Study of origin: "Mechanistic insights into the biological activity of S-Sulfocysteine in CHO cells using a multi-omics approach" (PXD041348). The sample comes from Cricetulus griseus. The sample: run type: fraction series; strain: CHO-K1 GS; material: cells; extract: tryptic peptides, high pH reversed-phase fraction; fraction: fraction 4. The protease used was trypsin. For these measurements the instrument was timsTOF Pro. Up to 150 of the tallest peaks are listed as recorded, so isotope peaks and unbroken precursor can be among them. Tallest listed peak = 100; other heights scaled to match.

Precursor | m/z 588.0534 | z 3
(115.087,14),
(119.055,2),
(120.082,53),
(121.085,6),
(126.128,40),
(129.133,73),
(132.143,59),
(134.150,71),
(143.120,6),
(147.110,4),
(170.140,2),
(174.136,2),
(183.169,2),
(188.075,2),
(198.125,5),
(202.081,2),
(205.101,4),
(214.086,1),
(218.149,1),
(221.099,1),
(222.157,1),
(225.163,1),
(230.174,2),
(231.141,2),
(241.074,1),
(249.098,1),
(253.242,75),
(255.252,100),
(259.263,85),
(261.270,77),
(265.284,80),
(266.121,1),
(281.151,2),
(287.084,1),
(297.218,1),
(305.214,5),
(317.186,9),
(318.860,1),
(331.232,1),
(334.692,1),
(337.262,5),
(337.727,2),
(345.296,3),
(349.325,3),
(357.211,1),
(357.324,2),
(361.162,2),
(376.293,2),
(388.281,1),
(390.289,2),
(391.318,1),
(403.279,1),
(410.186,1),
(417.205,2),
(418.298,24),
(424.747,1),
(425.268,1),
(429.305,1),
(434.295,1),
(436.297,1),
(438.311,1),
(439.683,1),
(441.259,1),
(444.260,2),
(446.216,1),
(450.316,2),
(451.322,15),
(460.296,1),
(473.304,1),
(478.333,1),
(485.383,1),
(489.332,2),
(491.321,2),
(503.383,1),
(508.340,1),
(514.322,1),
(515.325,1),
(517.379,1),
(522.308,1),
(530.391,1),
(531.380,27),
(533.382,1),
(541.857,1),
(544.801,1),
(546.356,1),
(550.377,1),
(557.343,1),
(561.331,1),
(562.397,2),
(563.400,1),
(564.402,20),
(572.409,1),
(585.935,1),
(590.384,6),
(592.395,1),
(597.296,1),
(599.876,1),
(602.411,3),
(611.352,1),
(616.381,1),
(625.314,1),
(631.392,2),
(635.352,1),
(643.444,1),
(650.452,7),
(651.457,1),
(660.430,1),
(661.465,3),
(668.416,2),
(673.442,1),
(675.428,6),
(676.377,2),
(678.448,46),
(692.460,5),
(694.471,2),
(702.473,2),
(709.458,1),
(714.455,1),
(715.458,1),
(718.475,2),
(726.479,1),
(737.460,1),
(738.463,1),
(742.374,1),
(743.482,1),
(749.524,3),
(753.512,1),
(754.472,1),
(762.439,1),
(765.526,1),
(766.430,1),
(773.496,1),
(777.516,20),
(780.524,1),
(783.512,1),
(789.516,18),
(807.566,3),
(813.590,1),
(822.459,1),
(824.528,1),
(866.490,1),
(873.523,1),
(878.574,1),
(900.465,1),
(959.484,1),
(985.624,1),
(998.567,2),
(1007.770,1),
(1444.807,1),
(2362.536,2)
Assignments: 120.08: immonium F, 121.09: immonium F 13C, 126.13: reporter, 129.13: reporter, 132.14: reporter, 134.15: reporter, 305.21: cleaved tag, 418.30: b1+, 434.30: y1-NH3+, 451.32: y1+, 503.38: a2+, 531.38: b2+, 564.40: y2+, 650.45: a3+, 651.46: a3+ 13C, 675.43: y3-NH3+, 678.45: b3+, 692.46: y3+, 749.52: a4+, 777.52: b4+, 789.52: y4+, 985.62: y6+
Leading candidate: (+304.21)-IIFVPVPQLK(+304.21)
Probability correct: 99%
Alternative assignments: none found
PTMs: a TMTpro tag on the N-terminus and a TMTpro tag on K10
Monoisotopic mass: 1761.1414 Da
Explained intensity: 45%
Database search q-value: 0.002
From protein: 40S ribosomal protein S7 (Rps7, A0A3L7HDQ3)
Location: 61-70
Observed mass: 1761.138 Da
Order taken from the database: P5-V6